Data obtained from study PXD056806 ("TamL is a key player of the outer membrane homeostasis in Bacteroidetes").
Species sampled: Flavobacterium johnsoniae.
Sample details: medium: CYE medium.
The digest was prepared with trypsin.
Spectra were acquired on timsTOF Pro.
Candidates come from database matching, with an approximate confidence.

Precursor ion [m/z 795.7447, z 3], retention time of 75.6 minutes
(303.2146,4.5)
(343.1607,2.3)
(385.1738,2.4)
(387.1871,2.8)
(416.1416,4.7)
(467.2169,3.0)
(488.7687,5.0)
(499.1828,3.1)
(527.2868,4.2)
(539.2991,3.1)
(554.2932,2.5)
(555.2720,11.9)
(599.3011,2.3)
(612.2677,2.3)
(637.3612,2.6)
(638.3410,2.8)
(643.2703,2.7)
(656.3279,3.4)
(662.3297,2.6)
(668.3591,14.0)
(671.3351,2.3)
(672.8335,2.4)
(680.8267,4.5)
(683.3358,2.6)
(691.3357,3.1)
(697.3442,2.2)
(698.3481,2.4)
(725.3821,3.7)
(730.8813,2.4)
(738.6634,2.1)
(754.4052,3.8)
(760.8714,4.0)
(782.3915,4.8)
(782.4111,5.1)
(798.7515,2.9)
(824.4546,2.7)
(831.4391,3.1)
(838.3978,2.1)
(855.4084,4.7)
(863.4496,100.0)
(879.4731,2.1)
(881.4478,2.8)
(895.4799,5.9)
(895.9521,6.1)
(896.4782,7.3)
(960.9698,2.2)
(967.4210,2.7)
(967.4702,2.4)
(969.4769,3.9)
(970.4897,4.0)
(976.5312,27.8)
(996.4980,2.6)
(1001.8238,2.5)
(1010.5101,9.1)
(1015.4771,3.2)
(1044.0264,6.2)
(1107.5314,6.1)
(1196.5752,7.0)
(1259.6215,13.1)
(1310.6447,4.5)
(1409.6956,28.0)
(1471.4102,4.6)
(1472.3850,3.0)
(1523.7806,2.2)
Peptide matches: {"APESAVINIDGENVIPEVYEVK": "almost certain, 99%"}
Mods: none | Molecular formula: C106H169N25O37 | Theoretical neutral mass: 2384.2111 Da | Source protein: Glucose-6-phosphate isomerase (pgi, A5FLZ7) | Organism: Flavobacterium johnsoniae | Measured neutral mass: 2384.212 Da | Order not shown by the fragments: A1-S4, A5-V6, G11-E12, P16-E17, V18-K22
Assignments: 637.3612 is y5 | 863.4496 is y7 +PE | 976.5312 is y8 +I | 488.7687 is y8++ | 385.1738 is b4 | 555.2720 is b6 +AV | 668.3591 is b7 +I | 782.4111 is b8 +N | 895.4799 is b9 +I | 1010.5101 is b10 +D | 1196.5752 is b12 +GE | 1310.6447 is b13 +N | 1409.6956 is b14 +V | 754.4052 is a8 | 343.1607 is internal-NID | 387.1871 is internal-ESAV | 416.1416 is internal-DGEN